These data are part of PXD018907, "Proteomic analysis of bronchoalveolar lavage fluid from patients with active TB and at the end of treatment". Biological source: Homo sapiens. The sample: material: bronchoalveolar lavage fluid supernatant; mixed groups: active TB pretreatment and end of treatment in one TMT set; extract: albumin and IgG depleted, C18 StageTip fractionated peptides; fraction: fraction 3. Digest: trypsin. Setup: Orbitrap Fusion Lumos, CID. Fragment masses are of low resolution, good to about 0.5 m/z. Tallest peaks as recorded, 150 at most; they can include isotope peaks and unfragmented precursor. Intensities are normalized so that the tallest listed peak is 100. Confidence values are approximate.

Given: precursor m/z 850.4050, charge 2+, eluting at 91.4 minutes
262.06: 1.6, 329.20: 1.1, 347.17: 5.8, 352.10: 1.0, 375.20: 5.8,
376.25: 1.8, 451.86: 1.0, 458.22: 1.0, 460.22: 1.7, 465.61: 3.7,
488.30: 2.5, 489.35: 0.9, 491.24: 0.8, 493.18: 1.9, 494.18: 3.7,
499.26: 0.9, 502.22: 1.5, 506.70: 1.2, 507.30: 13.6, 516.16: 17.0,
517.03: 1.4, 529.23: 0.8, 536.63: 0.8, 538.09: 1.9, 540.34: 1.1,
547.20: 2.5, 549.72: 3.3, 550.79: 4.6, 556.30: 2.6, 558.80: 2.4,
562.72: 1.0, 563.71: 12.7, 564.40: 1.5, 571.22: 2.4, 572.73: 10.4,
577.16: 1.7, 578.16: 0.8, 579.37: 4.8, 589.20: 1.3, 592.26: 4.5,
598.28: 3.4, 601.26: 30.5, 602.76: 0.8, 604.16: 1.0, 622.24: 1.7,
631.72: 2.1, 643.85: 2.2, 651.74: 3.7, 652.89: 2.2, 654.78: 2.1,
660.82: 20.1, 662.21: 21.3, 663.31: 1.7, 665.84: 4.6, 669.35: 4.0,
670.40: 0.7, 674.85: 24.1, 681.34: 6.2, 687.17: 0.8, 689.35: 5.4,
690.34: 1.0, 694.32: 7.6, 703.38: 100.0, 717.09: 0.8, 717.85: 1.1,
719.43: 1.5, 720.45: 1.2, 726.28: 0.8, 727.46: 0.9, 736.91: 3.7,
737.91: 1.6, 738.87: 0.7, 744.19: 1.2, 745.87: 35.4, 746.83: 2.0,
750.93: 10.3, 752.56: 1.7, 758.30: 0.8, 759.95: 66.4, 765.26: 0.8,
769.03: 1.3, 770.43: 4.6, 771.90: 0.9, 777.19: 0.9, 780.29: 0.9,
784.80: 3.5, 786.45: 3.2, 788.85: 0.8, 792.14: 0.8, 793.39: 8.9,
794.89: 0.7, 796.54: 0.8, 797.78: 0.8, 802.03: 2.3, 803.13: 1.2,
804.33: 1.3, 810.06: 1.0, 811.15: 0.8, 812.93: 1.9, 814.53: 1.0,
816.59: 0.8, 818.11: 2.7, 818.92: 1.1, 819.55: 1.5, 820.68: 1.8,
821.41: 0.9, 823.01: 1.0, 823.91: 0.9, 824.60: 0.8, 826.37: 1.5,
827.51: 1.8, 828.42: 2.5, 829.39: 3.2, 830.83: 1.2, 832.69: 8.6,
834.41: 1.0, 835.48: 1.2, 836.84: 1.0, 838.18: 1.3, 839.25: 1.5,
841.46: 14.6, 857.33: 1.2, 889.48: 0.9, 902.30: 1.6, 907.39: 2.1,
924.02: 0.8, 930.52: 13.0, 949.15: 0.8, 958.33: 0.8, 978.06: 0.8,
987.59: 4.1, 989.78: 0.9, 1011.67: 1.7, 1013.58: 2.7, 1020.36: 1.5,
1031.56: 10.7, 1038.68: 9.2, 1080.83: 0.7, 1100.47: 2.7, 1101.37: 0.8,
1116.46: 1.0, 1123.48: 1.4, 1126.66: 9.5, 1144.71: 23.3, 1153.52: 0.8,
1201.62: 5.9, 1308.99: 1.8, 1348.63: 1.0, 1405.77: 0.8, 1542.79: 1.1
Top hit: [+229.1629]-MGEDMHTIGFGIY
Probability correct: 99%
Modified residues: a TMT 6/10/11-plex tag on the N-terminus; Molecular formula: C73[13C]4H115N16[15N]O22S2; Monoisotopic mass: 1698.7949 Da; Intensity explained: 56%; Bond coverage: 10 of 12; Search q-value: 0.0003; Taxon: Homo sapiens; Precursor neutral mass: 1698.795 Da; Cleavage: one end was not made by the enzyme
Fragment annotation:
b7-H2O 2+: 507.30
b3: 547.20
y5: 556.30
b8 2+: 572.73
b9 2+: 601.26
b4: 662.21
b4 isotope: 663.31
y6: 669.35
y6 isotope: 670.40
b10 2+: 674.85
b11 2+: 703.38
b12-H2O 2+: 750.93
b12 2+: 759.95
y7: 770.43
b5: 793.39
precursor-H2O 2+: 841.46
y8: 907.39
b6: 930.52
b7-H2O: 1013.58
b7: 1031.56
y9: 1038.68
b8-H2O: 1126.66
b8: 1144.71
b9: 1201.62